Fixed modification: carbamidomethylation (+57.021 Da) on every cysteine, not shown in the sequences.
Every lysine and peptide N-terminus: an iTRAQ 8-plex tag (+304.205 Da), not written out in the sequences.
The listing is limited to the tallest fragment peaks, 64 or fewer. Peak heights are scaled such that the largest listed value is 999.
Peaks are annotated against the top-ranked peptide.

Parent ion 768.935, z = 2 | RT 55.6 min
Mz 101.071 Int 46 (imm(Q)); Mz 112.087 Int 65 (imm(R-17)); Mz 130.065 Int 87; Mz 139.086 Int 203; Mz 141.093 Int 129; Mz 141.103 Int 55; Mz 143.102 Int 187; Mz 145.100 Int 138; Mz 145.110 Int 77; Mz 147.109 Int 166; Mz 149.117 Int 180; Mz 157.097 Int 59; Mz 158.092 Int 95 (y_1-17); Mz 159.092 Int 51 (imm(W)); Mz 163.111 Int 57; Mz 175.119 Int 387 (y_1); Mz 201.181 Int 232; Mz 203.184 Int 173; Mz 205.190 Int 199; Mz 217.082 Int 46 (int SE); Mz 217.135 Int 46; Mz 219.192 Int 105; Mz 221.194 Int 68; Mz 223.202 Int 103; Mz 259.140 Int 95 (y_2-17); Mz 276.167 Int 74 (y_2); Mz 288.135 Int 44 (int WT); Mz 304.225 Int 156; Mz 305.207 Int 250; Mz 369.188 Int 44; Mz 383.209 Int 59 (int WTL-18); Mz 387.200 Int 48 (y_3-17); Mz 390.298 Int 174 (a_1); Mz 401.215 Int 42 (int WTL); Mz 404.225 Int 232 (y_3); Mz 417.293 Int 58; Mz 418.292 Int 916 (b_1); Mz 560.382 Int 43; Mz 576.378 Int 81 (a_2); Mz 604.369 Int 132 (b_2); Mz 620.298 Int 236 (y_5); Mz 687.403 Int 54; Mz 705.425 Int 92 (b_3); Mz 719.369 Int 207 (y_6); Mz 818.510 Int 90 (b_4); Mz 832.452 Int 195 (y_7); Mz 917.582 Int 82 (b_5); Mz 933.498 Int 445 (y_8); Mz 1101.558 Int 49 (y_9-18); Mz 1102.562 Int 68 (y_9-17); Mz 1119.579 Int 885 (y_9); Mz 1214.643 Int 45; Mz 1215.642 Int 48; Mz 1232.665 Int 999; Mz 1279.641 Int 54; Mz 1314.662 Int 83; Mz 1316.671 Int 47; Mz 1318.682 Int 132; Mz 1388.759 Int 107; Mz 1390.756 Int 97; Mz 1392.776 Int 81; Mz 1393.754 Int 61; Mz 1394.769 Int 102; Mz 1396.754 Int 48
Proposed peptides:
1) LWTLVSEQTR [0.99]
Elemental formula: C62[13C]7H113N18[15N]O20
Matched intensity: 51%
Backbone bonds with an ion: 8 of 9
Order not shown by the fragments: S6-E7

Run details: Protein cleavage by trypsin. Spectrometer: Q Exactive.